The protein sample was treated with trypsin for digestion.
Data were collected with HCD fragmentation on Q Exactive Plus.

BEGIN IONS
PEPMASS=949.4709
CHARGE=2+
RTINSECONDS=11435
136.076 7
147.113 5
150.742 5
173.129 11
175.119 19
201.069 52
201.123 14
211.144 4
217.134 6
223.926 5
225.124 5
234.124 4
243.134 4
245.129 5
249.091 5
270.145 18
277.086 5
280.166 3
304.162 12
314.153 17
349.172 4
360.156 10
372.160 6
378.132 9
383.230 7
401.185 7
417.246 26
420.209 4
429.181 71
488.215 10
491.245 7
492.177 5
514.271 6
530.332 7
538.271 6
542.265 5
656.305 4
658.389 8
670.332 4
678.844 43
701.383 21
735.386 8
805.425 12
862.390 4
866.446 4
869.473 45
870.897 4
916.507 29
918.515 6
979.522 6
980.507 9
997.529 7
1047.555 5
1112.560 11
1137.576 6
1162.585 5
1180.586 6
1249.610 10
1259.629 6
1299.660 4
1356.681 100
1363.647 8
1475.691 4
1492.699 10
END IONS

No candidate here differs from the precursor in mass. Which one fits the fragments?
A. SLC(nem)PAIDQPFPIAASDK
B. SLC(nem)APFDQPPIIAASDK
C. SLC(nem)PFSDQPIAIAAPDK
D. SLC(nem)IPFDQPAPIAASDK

D; SLC(nem)IPFDQPAPIAASDK. Totals of matched b and y ions: 8 for A, 7 for B, 4 for C and 15 for D.

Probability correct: 99%
Assignments: y1 = 147.113, a2 = 173.129, b2 = 201.123, int IP = 211.144, int PF-28 = 217.134, int PF = 245.129, y3 = 349.172, int PFD = 360.156, a3 = 401.185, y4 = 420.209, b3 = 429.181, int PFDQ = 488.215, y5 = 491.245, a4 = 514.271, b4 = 542.265, int PFDQPA = 656.305, y13-17^2+ = 670.332, y13^2+ = 678.844, y7 = 701.383, y14^2+ = 735.386, y9 = 869.473, y10-18 = 979.522, y10-17 = 980.507, y10 = 997.529, y11 = 1112.560, y12 = 1259.629, y13 = 1356.681